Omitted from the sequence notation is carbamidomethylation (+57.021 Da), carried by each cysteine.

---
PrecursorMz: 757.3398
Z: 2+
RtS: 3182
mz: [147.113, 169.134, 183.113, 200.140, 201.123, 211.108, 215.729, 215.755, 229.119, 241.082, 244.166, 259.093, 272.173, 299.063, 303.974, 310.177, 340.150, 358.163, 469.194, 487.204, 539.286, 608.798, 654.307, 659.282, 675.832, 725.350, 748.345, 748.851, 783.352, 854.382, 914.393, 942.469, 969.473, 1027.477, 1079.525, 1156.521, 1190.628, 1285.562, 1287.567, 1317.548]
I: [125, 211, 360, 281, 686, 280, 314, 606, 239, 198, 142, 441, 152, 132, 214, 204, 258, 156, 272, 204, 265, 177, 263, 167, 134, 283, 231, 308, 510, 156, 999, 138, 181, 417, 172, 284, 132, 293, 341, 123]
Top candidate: EVEELMEDTQYK, probability 99%
Mods: none
Calculated monoisotopic mass: 1512.6654 Da
Share of listed intensity explained: 55%
Backbone bonds with an ion: 9 of 11
Protein match: Dickkopf-related protein 3 (DKK3, F6PSM0)
Residues: 162-173
Species: Bos taurus
Observed mass: 1512.665 Da
Fragment assignments: 147.113 (y1), 201.123 (a2), 211.108 (b2-H2O), 229.119 (b2), 241.082 (int EE-H2O), 259.093 (int EE), 310.177 (y2), 340.150 (b3-H2O), 358.163 (b3), 469.194 (b4-H2O), 487.204 (b4), 539.286 (y4), 654.307 (y5), 783.352 (y6), 914.393 (y7), 1027.477 (y8), 1156.521 (y9), 1285.562 (y10)

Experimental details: Sample origin: Bos taurus. The sample: material: testes parenchyma. Proteolysis was carried out with trypsin. The instrument in this experiment was Q Exactive; ions were fragmented by HCD.